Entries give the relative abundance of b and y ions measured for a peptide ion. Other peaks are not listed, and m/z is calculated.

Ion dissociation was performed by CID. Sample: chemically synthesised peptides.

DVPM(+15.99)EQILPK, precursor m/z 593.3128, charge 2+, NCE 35
244.166 4 y2
357.250 2 y3
486.265 100 y8 2+
829.376 2 b7
942.460 6 b8
971.523 4 y8

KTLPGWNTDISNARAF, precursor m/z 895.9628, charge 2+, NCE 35
343.234 8 b3
393.224 5 y3
447.227 2 y8 2+
464.262 3 y4
554.773 1 y10 2+
578.305 7 y5
607.314 1 b11 2+
647.812 3 y11 2+
664.336 2 b12 2+
665.337 32 y6
683.388 7 b6
699.854 3 b13 2+
724.849 89 y13 2+
777.905 14 b14 2+
778.421 82 y7
781.392 39 y14 2+
797.430 5 b7
813.423 46 b15 2+
831.915 13 y15 2+
994.495 20 y9
1013.505 41 b9
1108.538 35 y10
1126.589 11 b10
1213.621 2 b11
1294.617 11 y11
1327.664 2 b12
1351.639 12 y12
1398.701 3 b13
1448.692 100 y13
1561.776 4 y14
1662.823 5 y15

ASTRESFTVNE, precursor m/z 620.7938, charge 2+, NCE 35
262.103 36 y2
361.172 9 y3
416.225 6 b4
440.712 3 b8 2+
462.219 13 y4
490.246 12 b9 2+
491.235 3 y8 2+
541.759 2 y9 2+
545.268 23 b5
547.267 31 b10 2+
585.275 8 y10 2+
609.288 5 y5
632.300 8 b6
696.320 4 y6
779.368 28 b7
825.362 2 y7
880.416 23 b8
979.484 100 b9
981.464 3 y8
1093.527 5 b10

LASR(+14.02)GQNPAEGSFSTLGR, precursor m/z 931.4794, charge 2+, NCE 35
345.224 3 y3
442.277 5 b4
446.272 5 y4
455.249 5 b9 2+
499.299 2 b5
533.304 8 y5
548.281 2 b11 2+
561.283 2 y11 2+
591.797 2 b12 2+
627.357 5 b6
680.373 7 y6
682.334 1 y13 2+
708.847 2 b14 2+
710.844 5 y14 2+
741.400 30 b7
759.371 5 b15 2+
767.405 7 y7
795.903 6 y15 2+
815.913 4 b16 2+
824.426 100 y8
838.453 7 b8
839.419 9 y16 2+
844.424 3 b17 2+
874.937 7 y17 2+
909.490 42 b9
953.469 8 y9
1024.506 4 y10
1038.533 80 b10
1095.554 7 b11
1121.559 68 y11
1182.586 7 b12
1235.601 17 y12
1329.655 11 b13
1363.660 6 y13
1416.687 6 b14
1420.682 36 y14
1517.734 5 b15
1630.818 2 b16
1687.840 9 b17

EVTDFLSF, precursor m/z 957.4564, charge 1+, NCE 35
330.166 1 b3
445.193 8 b4
513.271 8 y4
592.261 30 b5
628.298 4 y5
705.345 100 b6
729.345 8 y6
792.377 69 b7
828.414 2 y7

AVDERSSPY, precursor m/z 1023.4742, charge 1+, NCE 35
571.283 5 b5
609.299 10 y5
658.315 2 b6
738.342 100 y6
745.348 4 b7
842.400 3 b8
853.369 3 y7

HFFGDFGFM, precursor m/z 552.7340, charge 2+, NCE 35
297.127 11 y2
354.148 7 y3
404.674 6 b7 2+
432.203 2 b3
478.208 57 b8 2+
489.224 1 b4
501.217 10 y4
604.251 11 b5
616.244 1 y5
673.265 1 y6
751.320 16 b6
808.341 41 b7
955.410 100 b8